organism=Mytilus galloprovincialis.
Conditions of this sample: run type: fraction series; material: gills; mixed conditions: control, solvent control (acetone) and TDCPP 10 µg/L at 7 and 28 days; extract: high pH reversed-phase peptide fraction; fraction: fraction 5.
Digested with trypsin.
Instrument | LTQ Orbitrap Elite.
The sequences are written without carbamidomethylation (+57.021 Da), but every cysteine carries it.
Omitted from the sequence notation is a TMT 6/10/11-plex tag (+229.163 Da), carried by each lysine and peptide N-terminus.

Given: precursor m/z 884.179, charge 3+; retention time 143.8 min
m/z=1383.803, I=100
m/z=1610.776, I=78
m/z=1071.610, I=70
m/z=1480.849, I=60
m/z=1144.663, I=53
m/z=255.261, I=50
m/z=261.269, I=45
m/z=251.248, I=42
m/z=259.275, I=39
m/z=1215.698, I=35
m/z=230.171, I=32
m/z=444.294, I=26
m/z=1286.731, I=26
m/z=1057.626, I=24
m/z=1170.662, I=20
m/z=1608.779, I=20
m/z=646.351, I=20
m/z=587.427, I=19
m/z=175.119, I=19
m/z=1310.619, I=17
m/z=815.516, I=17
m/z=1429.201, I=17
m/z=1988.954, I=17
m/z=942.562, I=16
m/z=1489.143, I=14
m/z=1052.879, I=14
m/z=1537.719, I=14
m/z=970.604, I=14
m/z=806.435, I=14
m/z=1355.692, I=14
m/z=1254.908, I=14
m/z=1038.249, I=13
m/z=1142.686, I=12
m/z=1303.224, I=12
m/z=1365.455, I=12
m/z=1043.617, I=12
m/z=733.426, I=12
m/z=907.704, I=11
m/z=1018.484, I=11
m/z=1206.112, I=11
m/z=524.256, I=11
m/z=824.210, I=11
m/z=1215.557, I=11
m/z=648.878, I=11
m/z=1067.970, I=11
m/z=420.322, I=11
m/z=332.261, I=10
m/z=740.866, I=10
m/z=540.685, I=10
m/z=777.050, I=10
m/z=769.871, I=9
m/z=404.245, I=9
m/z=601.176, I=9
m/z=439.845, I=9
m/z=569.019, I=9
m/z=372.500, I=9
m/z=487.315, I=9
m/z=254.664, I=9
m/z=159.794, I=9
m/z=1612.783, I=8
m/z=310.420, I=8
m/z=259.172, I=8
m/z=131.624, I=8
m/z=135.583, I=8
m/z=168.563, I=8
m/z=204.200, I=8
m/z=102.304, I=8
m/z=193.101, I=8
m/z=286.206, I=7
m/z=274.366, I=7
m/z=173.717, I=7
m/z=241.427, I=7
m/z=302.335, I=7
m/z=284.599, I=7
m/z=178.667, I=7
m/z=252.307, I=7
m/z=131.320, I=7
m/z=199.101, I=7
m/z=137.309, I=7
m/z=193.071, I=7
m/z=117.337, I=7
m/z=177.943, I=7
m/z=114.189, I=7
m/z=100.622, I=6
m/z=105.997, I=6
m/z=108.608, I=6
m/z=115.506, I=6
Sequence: KPEEEVPPAASSGVSLNLVLR
Reliability: 99%
Chemical formula: C112[13C]8H202N28[15N]2O36; Calculated mass: 2649.5107 Da; Bonds covered: 11 of 20; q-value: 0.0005; Source protein: non-specific serine/threonine protein kinase (MGAL_10B056682, A0A8B6DZ78); Position in protein: 75-95; Neutral mass: 2649.515 Da; Residues whose order the peaks leave open: P2-E4, G13-L20
Peak assignments:
| m/z | ion |
|---|---|
| 175.119 | y1 |
| 970.604 | y9 |
| 1057.626 | y10 |
| 1144.663 | y11 |
| 1215.698 | y12 |
| 1286.731 | y13 |
| 1383.803 | y14 |
| 1480.849 | y15 |
| 587.427 | b1 |
| 942.562 | b4 |
| 1071.610 | b5 |
| 1170.662 | b6 |
| 1043.617 | a5 |
| 230.171 | tag ion |